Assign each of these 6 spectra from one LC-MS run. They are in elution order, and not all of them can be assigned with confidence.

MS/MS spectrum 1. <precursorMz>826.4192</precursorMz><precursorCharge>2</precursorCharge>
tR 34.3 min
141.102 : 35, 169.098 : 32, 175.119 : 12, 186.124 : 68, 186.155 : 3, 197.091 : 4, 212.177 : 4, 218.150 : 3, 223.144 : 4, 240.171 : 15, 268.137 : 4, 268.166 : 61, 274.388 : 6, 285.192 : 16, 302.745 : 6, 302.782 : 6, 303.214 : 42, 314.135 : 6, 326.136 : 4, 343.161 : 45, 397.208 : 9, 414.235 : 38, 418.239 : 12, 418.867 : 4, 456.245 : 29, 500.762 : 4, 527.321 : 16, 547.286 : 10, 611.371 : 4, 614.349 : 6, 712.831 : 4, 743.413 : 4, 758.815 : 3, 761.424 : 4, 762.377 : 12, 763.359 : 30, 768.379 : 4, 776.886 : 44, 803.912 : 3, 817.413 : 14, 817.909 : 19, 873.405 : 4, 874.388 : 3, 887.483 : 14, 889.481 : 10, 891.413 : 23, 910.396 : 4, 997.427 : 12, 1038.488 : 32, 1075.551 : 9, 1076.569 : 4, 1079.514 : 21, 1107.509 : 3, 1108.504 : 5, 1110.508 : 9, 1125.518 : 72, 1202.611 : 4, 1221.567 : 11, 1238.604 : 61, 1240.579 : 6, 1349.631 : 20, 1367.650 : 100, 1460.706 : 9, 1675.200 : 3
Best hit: VK(+57.02)ELSFQSEEDRK
Confidence: likely, 75%
Annotated peaks: 268.17 = b2-NH3 | 285.19 = b2 | 303.21 = y2 | 397.21 = b3-NH3 | 414.24 = b3 | 418.24 = y3 | 527.32 = b4 | 547.29 = y4 | 614.35 = b5 | 743.41 = b6-H2O | 761.42 = b6 | 763.36 = y6 | 768.38 = y12-NH3^2+ | 776.89 = y12^2+ | 817.41 = parent-H2O^2+ | 817.91 = parent-NH3^2+ | 873.41 = y7-H2O | 874.39 = y7-NH3 | 889.48 = b7 | 891.41 = y7 | 1038.49 = y8 | 1107.51 = y9-H2O | 1108.50 = y9-NH3 | 1125.52 = y9 | 1221.57 = y10-NH3 | 1238.60 = y10 | 1349.63 = b11 | 1367.65 = y11

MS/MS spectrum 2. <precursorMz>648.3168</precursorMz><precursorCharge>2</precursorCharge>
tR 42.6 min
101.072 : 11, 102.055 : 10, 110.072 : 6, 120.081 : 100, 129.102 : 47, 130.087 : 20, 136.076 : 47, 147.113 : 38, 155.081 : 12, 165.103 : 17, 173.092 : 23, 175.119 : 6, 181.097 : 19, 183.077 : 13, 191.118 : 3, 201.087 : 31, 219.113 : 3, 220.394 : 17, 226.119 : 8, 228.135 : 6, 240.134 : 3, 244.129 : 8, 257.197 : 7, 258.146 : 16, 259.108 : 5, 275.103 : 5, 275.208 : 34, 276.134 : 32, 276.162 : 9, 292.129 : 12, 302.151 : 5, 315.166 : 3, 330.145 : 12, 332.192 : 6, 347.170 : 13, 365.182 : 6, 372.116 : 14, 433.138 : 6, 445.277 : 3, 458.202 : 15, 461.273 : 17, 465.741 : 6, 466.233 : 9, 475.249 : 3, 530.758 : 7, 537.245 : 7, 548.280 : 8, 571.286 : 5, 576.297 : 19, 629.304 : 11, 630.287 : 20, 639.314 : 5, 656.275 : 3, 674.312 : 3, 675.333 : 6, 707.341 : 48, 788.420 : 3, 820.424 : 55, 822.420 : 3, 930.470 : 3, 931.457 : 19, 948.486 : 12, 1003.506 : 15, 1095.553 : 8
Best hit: YQTNLDDLNAK isolated at M+1
Confidence: probable, 85%
Chemical formula: C55H87N15O21; Explained intensity: 23%; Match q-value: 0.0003; From protein: Muscle-specific protein 300 kDa (Msp300, M9MRD1); Residues: 6474-6484
Annotated peaks: 101.07 = imm(Q) | 129.10 = y1-H2O | 130.09 = y1-NH3 | 136.08 = imm(Y) | 147.11 = y1 | 275.10 = b2-NH3 | 292.13 = b2 | 315.17 = y3-NH3 | 332.19 = y3 | 365.18 = a3 | 445.28 = y4 | 675.33 = y6 | 788.42 = y7 | 1003.51 = y9

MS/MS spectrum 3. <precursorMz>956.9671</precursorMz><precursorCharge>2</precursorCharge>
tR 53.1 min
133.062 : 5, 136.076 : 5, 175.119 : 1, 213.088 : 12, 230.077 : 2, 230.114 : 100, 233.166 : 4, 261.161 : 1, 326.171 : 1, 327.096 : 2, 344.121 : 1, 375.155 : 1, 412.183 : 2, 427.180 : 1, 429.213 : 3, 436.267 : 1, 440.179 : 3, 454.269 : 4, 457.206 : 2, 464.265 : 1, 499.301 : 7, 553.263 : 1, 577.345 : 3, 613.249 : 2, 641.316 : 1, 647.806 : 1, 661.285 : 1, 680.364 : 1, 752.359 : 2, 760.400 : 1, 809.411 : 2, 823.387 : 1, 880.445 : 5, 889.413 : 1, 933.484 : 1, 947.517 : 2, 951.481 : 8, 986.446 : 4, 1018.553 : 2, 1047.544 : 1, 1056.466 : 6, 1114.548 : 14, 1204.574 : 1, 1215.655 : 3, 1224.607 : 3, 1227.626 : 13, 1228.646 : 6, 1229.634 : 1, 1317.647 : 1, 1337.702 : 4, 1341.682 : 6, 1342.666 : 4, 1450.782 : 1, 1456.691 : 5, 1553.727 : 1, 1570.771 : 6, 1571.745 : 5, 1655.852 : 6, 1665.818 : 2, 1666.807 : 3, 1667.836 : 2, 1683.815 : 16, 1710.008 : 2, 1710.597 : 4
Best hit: KPIDPEEAAYINN(+0.98)GGIPN
Confidence: probable, 90%
Alternatives: KPIDPEEAAYIN(+0.98)NGGIPN (unlikely, 5%)
Localization is not certain.
Chemical formula: C84H129N21O30; Explained intensity: 65%; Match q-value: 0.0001; From protein: GM12693p (Dmel\CG44242, B7YZH7); Residues: 53-70
Annotated peaks for the leading candidate: 133.06 = y1 | 136.08 = imm(Y) | 213.09 = y2-NH3 | 230.08 = internal-NN(+0.98) | 230.11 = y2 | 326.17 = y3-NH3 | 344.12 = internal-NN(+0.98)GG | 454.27 = b4 | 661.29 = internal-PEEAAY | 680.36 = b6 | 809.41 = b7 | 880.45 = b8 | 951.48 = b9 | 1114.55 = b10 | 1227.63 = b11 | 1341.68 = b12 | 1456.69 = b13 | 1553.73 = b15-NH3 | 1665.82 = b16-H2O | 1666.81 = b16-NH3 | 1683.82 = b16

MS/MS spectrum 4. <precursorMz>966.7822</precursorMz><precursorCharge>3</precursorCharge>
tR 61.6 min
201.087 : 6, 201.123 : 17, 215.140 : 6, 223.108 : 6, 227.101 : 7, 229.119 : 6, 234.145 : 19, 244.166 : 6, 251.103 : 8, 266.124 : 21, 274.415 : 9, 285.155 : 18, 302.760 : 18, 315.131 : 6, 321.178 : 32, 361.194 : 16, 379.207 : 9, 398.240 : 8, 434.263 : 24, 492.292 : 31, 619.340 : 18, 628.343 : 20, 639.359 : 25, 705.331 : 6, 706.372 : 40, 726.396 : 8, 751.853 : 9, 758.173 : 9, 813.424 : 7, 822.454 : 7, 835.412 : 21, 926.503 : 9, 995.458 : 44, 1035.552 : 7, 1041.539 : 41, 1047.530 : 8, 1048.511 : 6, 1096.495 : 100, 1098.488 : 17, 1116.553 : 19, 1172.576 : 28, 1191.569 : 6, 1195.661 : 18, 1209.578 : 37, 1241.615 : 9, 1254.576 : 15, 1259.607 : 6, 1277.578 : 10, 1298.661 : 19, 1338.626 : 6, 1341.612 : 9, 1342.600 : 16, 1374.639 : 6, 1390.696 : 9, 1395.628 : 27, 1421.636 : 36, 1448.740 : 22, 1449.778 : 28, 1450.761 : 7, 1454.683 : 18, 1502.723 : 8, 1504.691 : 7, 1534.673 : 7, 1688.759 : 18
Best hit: HQLIFSSLDMSNEGEITC(+57.02)ESGQLSSK isolated at M+1
Confidence: confident, 98%
Chemical formula: C120H193N33O46S2; Explained intensity: 60%; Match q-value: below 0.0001
Annotated peaks: 201.12 = internal-SL | 215.14 = internal-IT | 229.12 = internal-LD | 234.15 = y2 | 266.12 = b2 | 321.18 = y3 | 361.19 = b3-H2O | 379.21 = b3 | 434.26 = y4 | 492.29 = b4 | 619.34 = y6 | 639.36 = b5 | 706.37 = y7 | 726.40 = b6 | 751.85 = b13^2+ | 813.42 = b7 | 835.41 = y8 | 926.50 = b8 | 995.46 = y9 | 1041.54 = b9 | 1096.50 = y10 | 1172.58 = b10 | 1191.57 = y11-H2O | 1209.58 = y11 | 1241.62 = b11-H2O | 1259.61 = b11 | 1338.63 = y12 | 1395.63 = y13 | 1688.76 = b15

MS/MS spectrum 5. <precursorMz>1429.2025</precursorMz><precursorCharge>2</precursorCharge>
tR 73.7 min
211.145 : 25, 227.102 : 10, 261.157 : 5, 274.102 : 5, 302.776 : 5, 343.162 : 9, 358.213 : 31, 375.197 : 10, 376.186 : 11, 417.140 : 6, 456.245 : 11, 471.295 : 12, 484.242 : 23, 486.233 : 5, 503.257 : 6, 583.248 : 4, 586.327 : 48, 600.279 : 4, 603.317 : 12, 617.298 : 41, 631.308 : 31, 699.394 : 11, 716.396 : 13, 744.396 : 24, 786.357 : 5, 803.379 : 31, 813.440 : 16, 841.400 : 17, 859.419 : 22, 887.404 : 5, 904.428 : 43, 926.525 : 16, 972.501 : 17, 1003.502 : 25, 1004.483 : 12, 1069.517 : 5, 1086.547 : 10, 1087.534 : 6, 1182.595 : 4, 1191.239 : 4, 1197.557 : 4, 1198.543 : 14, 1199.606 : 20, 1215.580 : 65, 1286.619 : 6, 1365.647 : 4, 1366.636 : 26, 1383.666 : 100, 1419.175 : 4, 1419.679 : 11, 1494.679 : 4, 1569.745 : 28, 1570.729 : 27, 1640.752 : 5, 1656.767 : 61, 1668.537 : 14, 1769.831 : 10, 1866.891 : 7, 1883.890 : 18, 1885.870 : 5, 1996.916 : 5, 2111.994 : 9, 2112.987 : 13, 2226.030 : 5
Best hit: SGEPIFLDINISGEPAPDVTWNQNNK isolated at M+2
Confidence: confident, 99%
Chemical formula: C126H191N33O43; Explained intensity: 85%; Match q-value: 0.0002; From protein: Bent, isoform F (bt, D1YSG0); Residues: 4404-4429
Annotated peaks: 211.15 = internal-PI | 227.10 = internal-EP | 261.16 = y2 | 274.10 = b3 | 343.16 = internal-DIN | 358.21 = internal-PIF | 375.20 = y3 | 376.19 = internal-FLD | 456.25 = a5 | 471.30 = internal-PIFL | 484.24 = b5 | 486.23 = y4-NH3 | 503.26 = y4 | 586.33 = internal-PIFLD | 600.28 = y5-NH3 | 603.32 = a6 | 617.30 = y5 | 631.31 = b6 | 716.40 = a7 | 744.40 = b7 | 786.36 = y6-NH3 | 803.38 = y6 | 841.40 = b8-H2O | 859.42 = b8 | 887.40 = y7-NH3 | 904.43 = y7 | 972.50 = b9 | 1003.50 = y8 | 1069.52 = b10-NH3 | 1086.55 = b10 | 1182.60 = b11-NH3 | 1197.56 = y10-H2O | 1198.54 = y10-NH3 | 1215.58 = y10 | 1286.62 = y11 | 1365.65 = y12-H2O | 1366.64 = y12-NH3 | 1383.67 = y12 | 1419.18 = parent-H2O^2+ | 1419.68 = parent-NH3^2+ | 1494.68 = y13-H2O | 1569.75 = y14 | 1656.77 = y15 | 1769.83 = y16 | 1866.89 = y17-NH3 | 1883.89 = y17 | 2111.99 = y19 | 2112.99 = y19 13C

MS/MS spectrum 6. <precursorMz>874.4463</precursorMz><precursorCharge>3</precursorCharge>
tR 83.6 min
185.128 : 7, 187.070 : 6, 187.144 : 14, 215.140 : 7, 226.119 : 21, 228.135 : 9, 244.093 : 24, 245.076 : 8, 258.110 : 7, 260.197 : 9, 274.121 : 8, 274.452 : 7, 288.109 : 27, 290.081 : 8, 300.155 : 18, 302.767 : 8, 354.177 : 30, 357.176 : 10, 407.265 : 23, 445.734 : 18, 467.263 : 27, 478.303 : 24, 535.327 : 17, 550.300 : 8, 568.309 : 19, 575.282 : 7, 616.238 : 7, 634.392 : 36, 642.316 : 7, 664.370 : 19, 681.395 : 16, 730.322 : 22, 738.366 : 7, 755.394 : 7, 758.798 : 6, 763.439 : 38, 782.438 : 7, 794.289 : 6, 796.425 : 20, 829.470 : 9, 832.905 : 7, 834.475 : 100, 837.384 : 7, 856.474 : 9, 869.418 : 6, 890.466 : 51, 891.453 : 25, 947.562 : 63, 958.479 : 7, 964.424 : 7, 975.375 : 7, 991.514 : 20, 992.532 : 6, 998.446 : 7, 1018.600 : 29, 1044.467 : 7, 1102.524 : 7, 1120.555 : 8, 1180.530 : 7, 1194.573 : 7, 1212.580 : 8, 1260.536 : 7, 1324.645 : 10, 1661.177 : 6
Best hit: LTPQQLTGEDEFDQAIAEGVAFIK isolated at M+1
Confidence: confident, 99%
Chemical formula: C117H182N28O40; Explained intensity: 58%; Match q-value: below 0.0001; From protein: Thioredoxin domain-containing protein 5 homolog (prtp, Q9VYV3); Residues: 302-325
Annotated peaks: 185.13 = internal-AI | 187.07 = internal-GE | 187.14 = a2 | 215.14 = b2 | 226.12 = internal-PQ | 228.14 = internal-GVA | 244.09 = internal-DQ | 245.08 = internal-ED | 258.11 = internal-AEG | 260.20 = y2 | 354.18 = internal-PQQ | 357.18 = internal-AEGV | 407.27 = y3 | 467.26 = internal-PQQL | 478.30 = y4 | 550.30 = b5-H2O | 568.31 = b5 | 634.39 = y6 | 664.37 = b6-NH3 | 681.40 = b6 | 763.44 = y7 | 782.44 = b7 | 834.48 = y8 | 947.56 = y9 | 1018.60 = y10 | 1194.57 = b11-H2O | 1212.58 = b11

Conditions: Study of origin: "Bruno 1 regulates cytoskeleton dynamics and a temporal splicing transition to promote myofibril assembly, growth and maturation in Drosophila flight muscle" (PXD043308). Sample: Drosophila melanogaster. Conditions of this sample: material: flight muscle. The sample was digested using trypsin. Setup: Q Exactive HF, HCD.